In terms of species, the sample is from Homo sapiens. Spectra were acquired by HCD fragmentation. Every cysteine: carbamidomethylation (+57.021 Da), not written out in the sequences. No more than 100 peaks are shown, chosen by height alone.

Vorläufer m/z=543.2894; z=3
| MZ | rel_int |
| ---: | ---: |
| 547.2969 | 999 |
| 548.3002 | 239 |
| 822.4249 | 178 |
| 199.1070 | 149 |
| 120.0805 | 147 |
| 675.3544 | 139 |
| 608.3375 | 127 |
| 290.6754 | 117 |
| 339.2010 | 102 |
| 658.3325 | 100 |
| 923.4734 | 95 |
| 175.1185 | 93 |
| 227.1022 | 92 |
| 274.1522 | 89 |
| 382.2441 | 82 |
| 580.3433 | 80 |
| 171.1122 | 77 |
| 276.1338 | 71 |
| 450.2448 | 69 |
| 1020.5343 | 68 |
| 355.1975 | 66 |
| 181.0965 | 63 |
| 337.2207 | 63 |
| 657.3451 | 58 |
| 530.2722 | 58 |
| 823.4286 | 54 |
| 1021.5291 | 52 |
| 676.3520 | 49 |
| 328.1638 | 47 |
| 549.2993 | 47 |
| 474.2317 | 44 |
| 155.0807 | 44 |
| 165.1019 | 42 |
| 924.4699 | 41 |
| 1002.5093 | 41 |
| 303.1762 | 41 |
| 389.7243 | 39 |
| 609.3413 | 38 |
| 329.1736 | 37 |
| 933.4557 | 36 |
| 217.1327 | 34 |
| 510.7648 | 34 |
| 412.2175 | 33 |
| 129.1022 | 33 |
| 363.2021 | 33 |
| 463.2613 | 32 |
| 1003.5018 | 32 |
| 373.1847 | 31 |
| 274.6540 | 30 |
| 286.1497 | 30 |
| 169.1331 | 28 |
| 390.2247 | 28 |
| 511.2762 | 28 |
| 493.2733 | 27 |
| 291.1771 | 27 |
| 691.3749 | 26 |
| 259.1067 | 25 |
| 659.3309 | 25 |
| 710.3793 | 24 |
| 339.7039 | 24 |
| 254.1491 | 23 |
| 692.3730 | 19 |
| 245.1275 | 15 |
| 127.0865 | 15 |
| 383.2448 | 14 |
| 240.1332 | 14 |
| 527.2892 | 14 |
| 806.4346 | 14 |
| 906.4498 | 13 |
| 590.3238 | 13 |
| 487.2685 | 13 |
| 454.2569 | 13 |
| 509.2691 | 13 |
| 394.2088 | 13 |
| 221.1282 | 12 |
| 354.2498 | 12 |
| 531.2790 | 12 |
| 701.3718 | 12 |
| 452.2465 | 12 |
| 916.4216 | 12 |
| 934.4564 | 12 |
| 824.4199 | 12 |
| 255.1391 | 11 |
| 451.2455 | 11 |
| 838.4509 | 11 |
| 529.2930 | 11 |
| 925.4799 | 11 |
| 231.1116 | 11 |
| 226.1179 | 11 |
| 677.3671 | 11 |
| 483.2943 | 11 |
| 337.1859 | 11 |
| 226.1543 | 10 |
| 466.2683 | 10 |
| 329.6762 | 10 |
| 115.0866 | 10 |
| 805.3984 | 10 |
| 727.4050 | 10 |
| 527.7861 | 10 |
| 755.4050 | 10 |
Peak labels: 120.08: imm F; 127.09: int. GP-CO; 155.08: int. GP; 175.12: y1; 199.11: a2; 217.13: int. PF-CO; 226.12: int. QP; 227.10: b2; 245.13: int. PF; 254.15: int. GPV; 255.14: b5++; 274.15: y4++; 274.65: y4++ 13C; 276.13: int. FQ; 286.15: y2-NH3; 303.18: y2; 337.19: b3-H2O; 355.20: b3; 373.18: int. FQP; 382.24: int. KGPV; 383.24: int. KGPV 13C; 394.21: b4-H2O; 412.22: b4; 450.24: y3; 451.25: y3 13C; 474.23: int. PTFQ; 509.27: b5; 510.76: y8++; 530.27: y4-NH3; 531.28: y4-NH3 13C; 547.30: y4; 548.30: y4 13C; 549.30: y4 13C2; 580.34: a6; 590.32: b6-H2O; 608.34: b6; 609.34: b6 13C; 658.33: y5-NH3; 659.33: y5-NH3 13C; 675.35: y5; 676.35: y5 13C; 805.40: y6-NH3; 806.43: b8; 822.42: y6; 823.43: y6 13C; 906.45: y7-NH3; 923.47: y7; 924.47: y7 13C; 925.48: y7 13C2; 1002.51: y8-H2O
Proposed sequence: PEKGPVPTFQPFQR
How sure: very strong
Molecular formula: C76H114N20O20; Calculated monoisotopic mass: 1626.8518 Da; Mass error: -3.3 ppm; Explained intensity: 72%; Cleavages seen: 12 of 13; Protein match: Negative elongation factor E (NELFE, P18615); Protein positions: 99-112; Organism: Homo sapiens; Stretches of unproven order: P1-E2